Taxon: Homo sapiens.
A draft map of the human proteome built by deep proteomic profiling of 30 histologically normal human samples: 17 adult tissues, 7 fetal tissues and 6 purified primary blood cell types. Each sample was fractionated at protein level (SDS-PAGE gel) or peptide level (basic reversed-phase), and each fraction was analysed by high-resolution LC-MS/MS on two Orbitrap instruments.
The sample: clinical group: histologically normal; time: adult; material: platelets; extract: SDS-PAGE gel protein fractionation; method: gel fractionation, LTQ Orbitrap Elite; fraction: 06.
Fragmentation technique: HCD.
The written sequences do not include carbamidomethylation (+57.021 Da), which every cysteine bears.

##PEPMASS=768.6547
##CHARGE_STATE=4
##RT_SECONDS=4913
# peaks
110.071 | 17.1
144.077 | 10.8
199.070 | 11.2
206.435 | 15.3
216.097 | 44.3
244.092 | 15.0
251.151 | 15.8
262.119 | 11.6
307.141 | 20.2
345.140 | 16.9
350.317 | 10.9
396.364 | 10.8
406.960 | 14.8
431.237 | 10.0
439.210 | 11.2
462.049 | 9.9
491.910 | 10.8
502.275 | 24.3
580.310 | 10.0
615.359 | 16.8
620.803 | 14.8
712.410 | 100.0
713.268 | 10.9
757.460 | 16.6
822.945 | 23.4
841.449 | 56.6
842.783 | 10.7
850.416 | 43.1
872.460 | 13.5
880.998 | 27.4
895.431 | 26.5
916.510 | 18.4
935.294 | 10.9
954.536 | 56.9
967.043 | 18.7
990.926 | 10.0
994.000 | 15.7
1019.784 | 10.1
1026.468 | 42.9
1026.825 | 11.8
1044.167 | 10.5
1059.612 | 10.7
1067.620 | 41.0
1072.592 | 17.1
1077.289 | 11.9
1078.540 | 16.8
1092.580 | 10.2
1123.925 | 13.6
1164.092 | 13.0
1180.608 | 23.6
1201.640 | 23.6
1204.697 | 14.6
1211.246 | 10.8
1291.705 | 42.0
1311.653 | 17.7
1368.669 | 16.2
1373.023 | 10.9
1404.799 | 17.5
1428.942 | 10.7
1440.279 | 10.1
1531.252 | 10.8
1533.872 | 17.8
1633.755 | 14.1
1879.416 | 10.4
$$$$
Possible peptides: {"SQEALHTQMLTAVQEISHLIEPLANAAR": "99%"}
Formula: C132H219N39O43S
Theoretical neutral mass: 3070.5870 Da
Cleavages seen: 17 of 27
Protein's organism: Homo sapiens
Measured neutral mass: 3070.590 Da
Labelled peaks: 431.237 (y4) | 502.275 (y5 +A) | 615.359 (y6 +L) | 712.410 (y7 +P) | 841.449 (y8 +E) | 954.536 (y9 +I) | 1067.620 (y10 +L) | 1204.697 (y11 +H) | 1291.705 (y12 +S) | 1404.799 (y13 +I) | 880.998 (y16++ +VQE) | 916.510 (y17++ +A) | 967.043 (y18++ +T) | 216.097 (b2 +SQ) | 345.140 (b3 +E) | 895.431 (b8) | 1026.468 (b9 +M) | 620.803 (b11++ +LT) | 1311.653 (b12 +A) | 1180.608 (b21++) | 822.945 (y15-NH3++) | 872.460 (y16-NH3++) | 199.070 (b2-NH3) | 439.210 (b8-H2O++) | 994.000 (b18-H2O++) | 251.151 (internal LH) | 110.071 (immonium H)